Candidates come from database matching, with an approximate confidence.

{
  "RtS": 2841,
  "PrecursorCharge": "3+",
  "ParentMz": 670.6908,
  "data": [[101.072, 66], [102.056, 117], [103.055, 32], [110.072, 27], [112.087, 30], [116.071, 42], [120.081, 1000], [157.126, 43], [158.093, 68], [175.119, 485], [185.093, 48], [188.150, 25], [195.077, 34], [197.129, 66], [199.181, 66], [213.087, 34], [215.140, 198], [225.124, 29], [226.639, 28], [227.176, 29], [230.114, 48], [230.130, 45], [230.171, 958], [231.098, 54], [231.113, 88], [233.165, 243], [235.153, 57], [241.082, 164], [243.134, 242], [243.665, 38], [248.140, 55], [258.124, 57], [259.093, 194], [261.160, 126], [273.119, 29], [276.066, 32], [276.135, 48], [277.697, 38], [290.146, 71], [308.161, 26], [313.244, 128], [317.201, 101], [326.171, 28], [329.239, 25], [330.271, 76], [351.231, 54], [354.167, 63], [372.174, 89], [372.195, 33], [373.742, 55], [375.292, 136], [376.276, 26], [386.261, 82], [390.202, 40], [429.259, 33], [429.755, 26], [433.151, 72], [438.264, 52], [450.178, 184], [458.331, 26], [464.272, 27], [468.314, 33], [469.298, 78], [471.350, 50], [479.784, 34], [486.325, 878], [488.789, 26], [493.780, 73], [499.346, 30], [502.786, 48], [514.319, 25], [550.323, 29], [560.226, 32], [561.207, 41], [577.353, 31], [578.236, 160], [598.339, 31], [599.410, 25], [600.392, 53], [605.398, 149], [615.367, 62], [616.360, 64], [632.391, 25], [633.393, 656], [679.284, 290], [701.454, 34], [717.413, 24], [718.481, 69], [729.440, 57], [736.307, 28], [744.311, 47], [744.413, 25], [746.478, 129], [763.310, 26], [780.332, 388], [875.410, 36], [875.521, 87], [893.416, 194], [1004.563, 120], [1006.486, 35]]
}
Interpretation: K[+229.1629]QFLEELLTTQC[+57.0215]DR
Match confidence: 0.85
Close rivals: [+229.1629]-KQFLEELLTTQC[+57.0215]DR (confidence 0.15)
Modifications: a TMT 6/10/11-plex tag on K1 and carbamidomethylation on C12 | Formula: C84[13C]4H145N22[15N]O28S | Error: +2.5 ppm | Intensity explained: 82% | Precursor neutral mass: 2009.051 Da | Stretches of unproven order: K1-Q2
Assignments for the leading candidate:
Imm-Q 101.072
Imm-E 102.056
Imm-R-NH3 112.087
Imm-F 120.081
y1-NH3 158.093
y1 175.119
LT-H2O internal 197.129
LL-CO internal 199.181
LT internal 215.140
LE-H2O internal 225.124
LL internal 227.176
TQ internal 230.114
tag ion 230.171
EE-CO internal 231.098
FL-CO internal 233.165
b2-NH3^2 235.153
EE-H2O internal 241.082
LE internal 243.134
b2^2 243.665
QF-CO internal 248.140
EE internal 259.093
FL internal 261.160
y2-NH3 273.119
C[+57.0215]D internal 276.066
QF internal 276.135
y2 290.146
b3^2 317.201
a1 330.271
FLE-H2O internal 372.195
b4^2 373.742
FLE internal 390.202
b5-H2O^2 429.259
b5-NH3^2 429.755
y3-NH3 433.151
b5^2 438.264
y3 450.178
a2 458.331
b2-H2O 468.314
b2-NH3 469.298
b2 486.325
b6-H2O^2 493.780
b6^2 502.786
b7-H2O^2 550.323
y4-H2O 560.226
y4-NH3 561.207
y4 578.236
a3 605.398
b3-NH3 616.360
b3 633.393
y5 679.284
a4 718.481
b4 746.478
y6-NH3 763.310
y6 780.332
y7-H2O 875.410
b5 875.521
y7 893.416
b6 1004.563

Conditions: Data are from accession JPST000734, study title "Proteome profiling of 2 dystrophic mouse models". In terms of species, the sample is from Mus musculus. Sample details: strain: C57BL/6 background; material: tibialis anterior muscle; health: mixed: healthy and Duchenne muscular dystrophy models; time: 80 weeks of age; multiplexed genotypes: wild type, mdx, mdx52 (3 mice each); fraction: IEF fraction 61. Proteins were digested with trypsin. Which instrument and fragmentation? Q Exactive and HCD.